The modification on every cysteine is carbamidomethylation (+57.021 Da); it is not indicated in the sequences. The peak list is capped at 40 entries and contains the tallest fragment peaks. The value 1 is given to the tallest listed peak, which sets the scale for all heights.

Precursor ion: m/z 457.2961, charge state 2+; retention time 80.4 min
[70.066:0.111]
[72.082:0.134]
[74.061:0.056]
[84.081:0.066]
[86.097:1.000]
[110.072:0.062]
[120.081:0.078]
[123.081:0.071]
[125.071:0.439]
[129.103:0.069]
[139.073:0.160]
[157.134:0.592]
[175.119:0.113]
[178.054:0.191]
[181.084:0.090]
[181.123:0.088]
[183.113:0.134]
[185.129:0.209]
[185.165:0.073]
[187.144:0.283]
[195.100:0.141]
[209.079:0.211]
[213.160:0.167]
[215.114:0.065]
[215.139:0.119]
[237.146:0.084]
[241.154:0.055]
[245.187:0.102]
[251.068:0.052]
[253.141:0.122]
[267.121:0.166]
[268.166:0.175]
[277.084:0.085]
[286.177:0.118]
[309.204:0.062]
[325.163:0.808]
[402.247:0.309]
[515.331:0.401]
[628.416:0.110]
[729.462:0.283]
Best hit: AITILGLGR - 0.99
PTMs: none | Share of listed intensity explained: 50% | Bonds covered: 5 of 8 | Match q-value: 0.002 | Order not fixed by the main ion series: A1-I2, G6-G8
Labelled peaks: Imm-T (74.061) | Imm-L/I (86.097) | a2 (157.134) | y1 (175.119) | b2 (185.129) | IT-28 internal (187.144) | y2-17 (215.114) | IT internal (215.139) | b3-18 (268.166) | b3 (286.177) | y4 (402.247) | y5 (515.331) | y6 (628.416) | y7 (729.462)

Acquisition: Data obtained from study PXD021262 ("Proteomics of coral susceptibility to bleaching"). The sample: organism: Montipora capitata; material: coral tissue and skeletal matrix. Protease: trypsin. Instrument used: Q Exactive. Fragmentation used: HCD.